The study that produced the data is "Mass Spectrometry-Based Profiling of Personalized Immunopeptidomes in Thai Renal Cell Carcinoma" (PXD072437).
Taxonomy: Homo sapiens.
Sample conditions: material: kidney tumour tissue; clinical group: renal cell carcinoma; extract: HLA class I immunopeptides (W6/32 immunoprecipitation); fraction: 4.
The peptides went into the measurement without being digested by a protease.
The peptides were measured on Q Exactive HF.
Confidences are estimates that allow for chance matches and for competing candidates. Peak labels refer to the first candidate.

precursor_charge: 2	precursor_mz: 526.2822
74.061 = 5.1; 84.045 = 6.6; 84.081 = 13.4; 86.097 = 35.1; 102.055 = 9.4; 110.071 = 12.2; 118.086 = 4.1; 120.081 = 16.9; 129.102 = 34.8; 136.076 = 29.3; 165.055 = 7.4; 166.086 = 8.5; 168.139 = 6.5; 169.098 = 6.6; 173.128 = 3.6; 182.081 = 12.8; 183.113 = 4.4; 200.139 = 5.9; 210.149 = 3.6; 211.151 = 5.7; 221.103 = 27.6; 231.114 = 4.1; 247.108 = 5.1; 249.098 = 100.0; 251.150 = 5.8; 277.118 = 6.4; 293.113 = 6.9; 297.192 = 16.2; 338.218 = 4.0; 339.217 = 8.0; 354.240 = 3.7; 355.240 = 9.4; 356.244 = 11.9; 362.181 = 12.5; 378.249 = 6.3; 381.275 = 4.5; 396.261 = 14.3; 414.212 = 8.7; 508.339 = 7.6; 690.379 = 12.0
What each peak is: 166.09 -> y1 | 690.38 -> y6 | 249.10 -> b2 | 362.18 -> b3 | 277.12 -> y2-H2O | 84.05 -> a1 | 221.10 -> a2 | 169.10 -> internal PA | 200.14 -> internal AK | 251.15 -> internal HL | 297.19 -> internal PAK | 396.26 -> internal PAKV | 84.08 -> imm(K-NH3) | 86.10 -> imm(L/I) | 102.06 -> imm(E) | 110.07 -> imm(H) | 120.08 -> imm(F)
Shortlist:
  [Gln->pyro-Glu]-QHLPAKVEF: 85%
Modifications: cyclisation to pyroglutamate on the N-terminus
Elemental formula: C50H74N12O13
Precursor error: +0.0 ppm
Matched intensity: 61%
Cleavages seen: 3 of 8
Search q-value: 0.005
From protein: Phosphoinositide 3-kinase adapter protein 1 (PIK3AP1, Q6ZUJ8)
Location: 683-691
Organism: Homo sapiens
Precursor neutral mass: 1050.550 Da